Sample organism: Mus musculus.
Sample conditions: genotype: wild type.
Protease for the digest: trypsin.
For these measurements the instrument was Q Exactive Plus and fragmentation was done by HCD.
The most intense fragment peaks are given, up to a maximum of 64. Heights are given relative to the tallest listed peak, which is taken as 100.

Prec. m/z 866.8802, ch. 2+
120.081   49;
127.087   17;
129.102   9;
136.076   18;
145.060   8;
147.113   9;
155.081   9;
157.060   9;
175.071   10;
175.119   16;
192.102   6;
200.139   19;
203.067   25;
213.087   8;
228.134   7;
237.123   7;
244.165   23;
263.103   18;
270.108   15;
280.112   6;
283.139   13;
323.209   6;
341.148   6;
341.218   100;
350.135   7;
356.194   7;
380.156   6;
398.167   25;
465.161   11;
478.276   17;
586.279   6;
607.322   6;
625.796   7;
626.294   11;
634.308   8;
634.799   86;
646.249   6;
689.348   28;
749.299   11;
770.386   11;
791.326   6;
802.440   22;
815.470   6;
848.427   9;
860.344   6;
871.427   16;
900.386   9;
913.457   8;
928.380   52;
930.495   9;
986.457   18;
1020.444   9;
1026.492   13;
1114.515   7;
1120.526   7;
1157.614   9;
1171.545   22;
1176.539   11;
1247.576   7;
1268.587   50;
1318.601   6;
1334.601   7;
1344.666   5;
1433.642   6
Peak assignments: [(341.218, "y3"), (634.799, "y11++"), (1268.587, "y11"), (120.081, "imm(F)"), (398.167, "DPGQ internal"), (203.067, "b2"), (244.165, "y2"), (1171.545, "y10"), (986.457, "y8"), (136.076, "imm(Y)"), (263.103, "DF internal"), (478.276, "y4"), (127.087, "PG-CO internal"), (871.427, "y7"), (270.108, "DPG internal"), (283.139, "PGQ internal"), (465.161, "b4"), (770.386, "y6"), (626.294, "y11-NH3++"), (175.071, "a2"), (155.081, "PG internal"), (147.113, "y1"), (129.102, "y1-H2O"), (213.087, "DP internal"), (350.135, "b3"), (1114.515, "y9"), (625.796, "y11-H2O++"), (323.209, "y3-H2O"), (586.279, "y10++"), (607.322, "y5")]
Candidate sequences:
- SDFDPGQDTYQ[Deamidated]HPPK (0.99)
Matched intensity: 64% | Precursor neutral mass: 1731.746 Da